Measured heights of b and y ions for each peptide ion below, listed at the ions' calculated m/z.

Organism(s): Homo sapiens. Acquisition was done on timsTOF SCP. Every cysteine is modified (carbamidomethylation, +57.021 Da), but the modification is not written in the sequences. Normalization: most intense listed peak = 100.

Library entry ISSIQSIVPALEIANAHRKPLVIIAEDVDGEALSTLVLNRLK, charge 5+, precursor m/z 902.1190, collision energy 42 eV
288.16   98 (b3+)
401.24   42 (b4+)
416.30   27 (y3+)
478.82   51 (y8++)
522.33   31 (y9++)
529.30   26 (b5+)
530.34   22 (y4+)
578.87   35 (y10++)
614.39   51 (y11++)
616.33   100 (b6+)
643.42   54 (y5+)
678.91   46 (y12++)
707.42   51 (y13++)
729.41   27 (b7+)
742.49   71 (y6+)
764.94   36 (y14++)
814.47   35 (y15++)
828.48   19 (b8+)
855.58   58 (y7+)
871.99   46 (y16++)
872.98   39 (b17++)
936.51   46 (y17++)
956.63   21 (y8+)
972.03   68 (y18++)
996.57   50 (b10+)
1028.57   60 (y19++)
1043.66   84 (y9+)
1085.11   28 (y20++)
1120.15   17 (b21++)
1156.74   33 (y10+)
1226.23   34 (b23++)
1227.78   16 (y11+)
1239.71   27 (y23++)
1303.76   28 (y24++)

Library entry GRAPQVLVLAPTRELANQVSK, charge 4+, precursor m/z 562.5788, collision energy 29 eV
234.14   9 (y2+)
255.64   10 (b5++)
285.17   23 (b3+)
305.18   15 (b6++)
333.21   15 (y3+)
361.72   29 (b7++)
382.22   18 (b4+)
411.25   14 (b8++)
461.27   7 (y4+)
503.31   19 (b10++)
510.28   90 (b5+)
573.32   16 (y10++)
575.31   15 (y5+)
609.35   87 (b6+)
621.84   100 (y11++)
646.35   16 (y6+)
657.36   42 (y12++)
680.41   8 (b13++)
713.90   60 (y13++)
722.43   42 (b7+)
759.44   8 (y7+)
763.44   39 (y14++)
819.98   21 (y15++)
821.50   20 (b8+)
934.58   20 (b9+)
1145.63   1 (y10+)

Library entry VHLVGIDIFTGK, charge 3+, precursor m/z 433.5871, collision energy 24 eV
204.13   1 (y2+)
237.13   1 (b2+)
283.17   7 (y5++)
305.18   32 (y3+)
340.68   6 (y6++)
350.22   44 (b3+)
397.23   6 (y7++)
449.29   11 (b4+)
452.25   77 (y4+)
506.31   100 (b5+)
548.31   9 (b10++)
565.33   21 (y5+)
619.39   27 (b6+)
680.36   32 (y6+)
734.42   41 (b7+)
847.50   5 (b8+)
850.47   7 (y8+)

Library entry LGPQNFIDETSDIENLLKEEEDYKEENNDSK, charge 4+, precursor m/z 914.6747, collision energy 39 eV
232.11   18 (y4++)
463.21   100 (y4+)
510.27   70 (b5+)
563.75   94 (y9++)
657.34   57 (b6+)
963.44   72 (y8+)
991.96   74 (y16++)

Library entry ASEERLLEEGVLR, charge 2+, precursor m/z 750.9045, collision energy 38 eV
573.34   38 (y5+)
686.35   37 (b6+)
702.38   42 (y6+)
799.43   63 (b7+)
815.46   44 (y7+)
928.47   24 (b8+)
928.55   100 (y8+)
1213.61   24 (b11+)

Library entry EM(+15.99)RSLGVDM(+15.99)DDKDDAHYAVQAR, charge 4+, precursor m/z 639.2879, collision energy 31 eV
374.21   55 (y3+)
395.20   86 (b7++)
422.72   73 (y7++)
433.19   35 (b3+)
458.24   71 (y8++)
473.28   78 (y4+)
544.32   81 (y5+)
573.27   39 (y10++)
633.30   51 (b5+)
690.32   56 (b6+)
694.83   51 (y12++)
707.38   48 (y6+)
752.34   51 (y13++)
762.82   53 (b13++)
789.39   49 (b7+)
820.33   10 (b14++)
855.85   51 (b15++)
904.42   100 (b8+)
915.48   25 (y8+)
1051.45   40 (b9+)

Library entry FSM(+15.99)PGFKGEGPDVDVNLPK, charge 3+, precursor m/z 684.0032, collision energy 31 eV
235.11   31 (b2+)
357.25   15 (y3+)
382.14   18 (b3+)
471.29   30 (y4+)
498.77   37 (y9++)
527.28   33 (y10++)
570.36   39 (y5+)
576.26   3 (b11++)
620.31   25 (y12++)
633.78   55 (b12++)
684.36   52 (y13++)
685.39   21 (y6+)
740.82   36 (b14++)
784.46   22 (y7+)
786.41   39 (y15++)
834.93   100 (y16++)
868.40   27 (b8+)
899.48   15 (y8+)
908.45   7 (y17++)
951.97   46 (y18++)
997.44   18 (b9+)
1053.56   8 (y10+)
1054.47   18 (b10+)
1266.55   17 (b12+)